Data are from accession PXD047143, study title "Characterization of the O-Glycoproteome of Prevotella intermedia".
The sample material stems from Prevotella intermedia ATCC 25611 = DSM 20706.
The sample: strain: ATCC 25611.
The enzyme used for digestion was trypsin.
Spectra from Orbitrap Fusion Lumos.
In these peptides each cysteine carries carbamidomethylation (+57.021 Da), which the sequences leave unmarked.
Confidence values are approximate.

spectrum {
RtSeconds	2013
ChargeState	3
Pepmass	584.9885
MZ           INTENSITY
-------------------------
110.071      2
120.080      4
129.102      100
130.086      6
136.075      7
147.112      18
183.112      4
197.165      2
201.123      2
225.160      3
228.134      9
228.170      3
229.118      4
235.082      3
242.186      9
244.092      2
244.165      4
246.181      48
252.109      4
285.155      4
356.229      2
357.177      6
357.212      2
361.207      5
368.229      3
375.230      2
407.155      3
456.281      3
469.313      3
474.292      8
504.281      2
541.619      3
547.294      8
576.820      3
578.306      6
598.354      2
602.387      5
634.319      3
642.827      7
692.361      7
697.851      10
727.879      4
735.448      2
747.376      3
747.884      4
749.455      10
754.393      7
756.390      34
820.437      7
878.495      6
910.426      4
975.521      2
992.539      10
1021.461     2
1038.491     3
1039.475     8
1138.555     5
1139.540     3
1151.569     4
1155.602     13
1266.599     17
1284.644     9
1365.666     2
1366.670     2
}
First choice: LKGAVEYNEFKLDVK
How sure: 99%
Formula: C81H129N19O24
Calculated monoisotopic mass: 1751.9458 Da
Share of listed intensity explained: 81%
What each peak is: y1 (147.112); y2 (246.181); y3 (361.207); y4 (474.292); y5 (602.387); y6 (749.455); y6++ (375.230); y7 (878.495); y8 (992.539); y9 (1155.602); y9++ (578.306); y10 (1284.644); y10++ (642.827); y11++ (692.361); y12++ (727.879); y13++ (756.390); y14++ (820.437); y14+++ (547.294); b2 (242.186); b5 (469.313); b6 (598.354); b10 (1151.569); b13++ (754.393); y1-H2O (129.102); y1-NH3 (130.086); y2-H2O (228.170); y4-H2O (456.281); y8-NH3 (975.521); y10-NH3++ (634.319); y13-NH3++ (747.884); b2-NH3 (225.160); int. VE-CO (201.123); int. GAV (228.134); int. VE (229.118); int. NE (244.092); int. KGAV (356.229); int. GAVE (357.177); int. KLD (357.212); int. EYN (407.155); int. FKLD (504.281); immonium F (120.080); immonium Y (136.075)